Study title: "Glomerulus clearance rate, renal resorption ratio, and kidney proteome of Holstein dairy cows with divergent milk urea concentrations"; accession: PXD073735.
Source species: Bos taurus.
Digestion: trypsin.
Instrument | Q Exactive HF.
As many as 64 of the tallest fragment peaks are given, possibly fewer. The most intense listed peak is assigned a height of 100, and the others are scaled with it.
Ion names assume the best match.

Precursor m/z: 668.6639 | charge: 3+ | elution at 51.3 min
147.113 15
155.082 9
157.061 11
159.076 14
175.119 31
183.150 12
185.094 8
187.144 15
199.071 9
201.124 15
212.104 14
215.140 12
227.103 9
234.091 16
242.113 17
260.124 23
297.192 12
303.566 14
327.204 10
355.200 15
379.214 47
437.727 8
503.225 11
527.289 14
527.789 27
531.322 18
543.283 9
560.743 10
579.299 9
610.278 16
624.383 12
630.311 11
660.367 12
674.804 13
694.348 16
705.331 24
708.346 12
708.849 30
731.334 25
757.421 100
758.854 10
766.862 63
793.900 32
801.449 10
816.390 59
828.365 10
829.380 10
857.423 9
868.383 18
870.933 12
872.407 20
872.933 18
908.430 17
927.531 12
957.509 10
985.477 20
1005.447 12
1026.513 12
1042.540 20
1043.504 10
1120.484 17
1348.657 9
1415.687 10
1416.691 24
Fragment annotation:
  175.119 y1 +R
  705.331 y7
  868.383 y8 +Y
  1005.447 y9 +H
  503.225 y9²⁺
  1120.484 y10 +D
  560.743 y10²⁺
  610.278 y11²⁺ +V
  674.804 y12²⁺ +E
  731.334 y13²⁺ +L
  766.862 y14²⁺ +A
  816.390 y15²⁺ +V
  872.933 y16²⁺ +I
  159.076 b2 +TG
  260.124 b3 +T
  242.113 b3-H2O
  355.200 b4-H2O
Sequence: TGTIVALEVDHYSNAGNSR
Estimated confidence: very strong, 99%
Modifications: none
Elemental formula: C84H134N26O31
Theoretical neutral mass: 2002.9708 Da
Matched intensity: 34%
Bond coverage: 12 of 18
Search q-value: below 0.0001
Organism: Bos taurus
Observed mass: 2002.970 Da
Order taken from the database: T1-G2, S13-S18